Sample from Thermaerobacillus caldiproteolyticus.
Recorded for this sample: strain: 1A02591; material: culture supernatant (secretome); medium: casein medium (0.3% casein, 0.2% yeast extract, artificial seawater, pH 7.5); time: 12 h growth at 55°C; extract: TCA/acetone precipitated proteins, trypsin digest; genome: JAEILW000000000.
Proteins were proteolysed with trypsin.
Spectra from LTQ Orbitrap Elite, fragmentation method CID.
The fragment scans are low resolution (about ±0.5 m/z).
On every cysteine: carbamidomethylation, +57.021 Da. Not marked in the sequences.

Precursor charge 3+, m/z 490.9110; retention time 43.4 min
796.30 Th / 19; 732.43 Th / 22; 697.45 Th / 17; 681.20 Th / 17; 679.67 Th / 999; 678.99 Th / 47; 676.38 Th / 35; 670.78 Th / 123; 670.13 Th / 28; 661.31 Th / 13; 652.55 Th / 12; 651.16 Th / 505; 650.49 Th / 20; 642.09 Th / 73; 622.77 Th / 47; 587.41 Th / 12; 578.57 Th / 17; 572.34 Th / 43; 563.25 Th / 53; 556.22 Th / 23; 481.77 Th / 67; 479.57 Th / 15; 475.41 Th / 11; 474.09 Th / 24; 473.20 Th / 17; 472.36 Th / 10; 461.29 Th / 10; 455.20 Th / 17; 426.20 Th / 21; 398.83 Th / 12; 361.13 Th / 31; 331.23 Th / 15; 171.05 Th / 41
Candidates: {"LGGTCLHAGCIPSK": "90%"}
Modifications: only the fixed ones | Monoisotopic mass: 1469.7119 Da | Precursor mass error: -0.5 ppm | From protein: Dihydrolipoyl dehydrogenase (HNR31_000138, A0A7W0BYF8) | Protein positions: 38-51 | Species: Thermaerobacillus caldiproteolyticus | Precursor neutral mass: 1469.711 Da
What each peak is:
m/z 171.05: b2
m/z 361.13: b7-18^2+
m/z 651.16: y12^2+
m/z 670.78: y13-17^2+ or y13-18^2+
m/z 679.67: y13^2+
m/z 732.43: y7